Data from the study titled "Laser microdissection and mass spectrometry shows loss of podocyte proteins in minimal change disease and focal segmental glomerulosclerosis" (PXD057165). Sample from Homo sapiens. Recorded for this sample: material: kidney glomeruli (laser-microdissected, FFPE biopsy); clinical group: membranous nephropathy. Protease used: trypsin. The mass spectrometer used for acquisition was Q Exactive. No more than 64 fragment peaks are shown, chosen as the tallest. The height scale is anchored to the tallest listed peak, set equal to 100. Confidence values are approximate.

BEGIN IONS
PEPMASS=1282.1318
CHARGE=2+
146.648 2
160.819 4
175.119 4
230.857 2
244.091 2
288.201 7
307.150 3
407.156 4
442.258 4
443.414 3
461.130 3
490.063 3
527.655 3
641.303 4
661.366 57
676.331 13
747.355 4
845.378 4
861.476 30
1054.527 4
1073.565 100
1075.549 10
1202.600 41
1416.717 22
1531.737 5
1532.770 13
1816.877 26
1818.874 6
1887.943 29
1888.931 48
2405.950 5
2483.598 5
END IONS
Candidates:
- GIYDQVAGDLDTLEPDSLPFELR (0.90)
Modified residues: none
Theoretical neutral mass: 2562.2490 Da
Precursor error: +0.0 ppm
Bond coverage: 10 of 22
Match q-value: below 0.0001
Protein: Nephrin (NPHS1, O60500)
Protein positions: 1215-1237
Taxon: Homo sapiens
Neutral mass: 2562.249 Da
Identified fragments:
y1 175.12
int. DQ 244.09
y2 288.20
int. YDQ 407.16
y5 661.37
b6 676.33
b7 747.36
y7 861.48
y9 1073.57
y10 1202.60
y12 1416.72
y13 1531.74
y16 1816.88
y17 1887.94
y17+i 1888.93